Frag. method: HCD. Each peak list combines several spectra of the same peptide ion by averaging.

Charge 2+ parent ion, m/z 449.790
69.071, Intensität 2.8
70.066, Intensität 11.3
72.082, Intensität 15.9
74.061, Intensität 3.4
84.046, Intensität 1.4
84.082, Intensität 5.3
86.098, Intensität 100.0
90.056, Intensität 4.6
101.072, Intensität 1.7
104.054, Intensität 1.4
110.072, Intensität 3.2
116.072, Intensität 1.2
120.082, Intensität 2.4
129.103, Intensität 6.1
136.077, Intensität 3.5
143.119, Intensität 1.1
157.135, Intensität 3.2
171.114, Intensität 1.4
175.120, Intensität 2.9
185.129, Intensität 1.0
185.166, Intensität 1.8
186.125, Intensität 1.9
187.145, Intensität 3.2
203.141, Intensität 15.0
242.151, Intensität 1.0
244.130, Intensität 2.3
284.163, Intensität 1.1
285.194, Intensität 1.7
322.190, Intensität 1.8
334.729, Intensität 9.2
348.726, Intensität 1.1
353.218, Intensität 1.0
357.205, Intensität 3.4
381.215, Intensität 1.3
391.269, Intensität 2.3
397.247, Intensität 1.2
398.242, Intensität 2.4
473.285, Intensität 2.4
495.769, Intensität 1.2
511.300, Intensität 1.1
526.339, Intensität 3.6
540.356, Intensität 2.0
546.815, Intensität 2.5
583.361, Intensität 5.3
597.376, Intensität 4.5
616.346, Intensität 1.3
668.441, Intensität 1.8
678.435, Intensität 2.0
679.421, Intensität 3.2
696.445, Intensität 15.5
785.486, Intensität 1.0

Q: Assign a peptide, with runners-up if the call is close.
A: IGKQLGVIA (0.99)

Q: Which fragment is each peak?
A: 90.056 y1 +A, 203.141 y2 +I, 171.114 b2 +IG, 540.356 b5 +KQL, 597.376 b6 +G, 696.445 b7 +V, 348.726 b7²⁺, 185.129 y2-H2O, 678.435 b7-H2O, 679.421 b7-NH3, 143.119 a2, 668.441 a7, 186.125 GK internal, 242.151 QL internal, 398.242 QLGV internal, 72.082 immonium V, 84.046 immonium Q-NH3, 84.082 immonium K-NH3, 86.098 immonium L/I, 101.072 immonium Q

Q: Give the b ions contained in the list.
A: b2, b5, b6 and b7.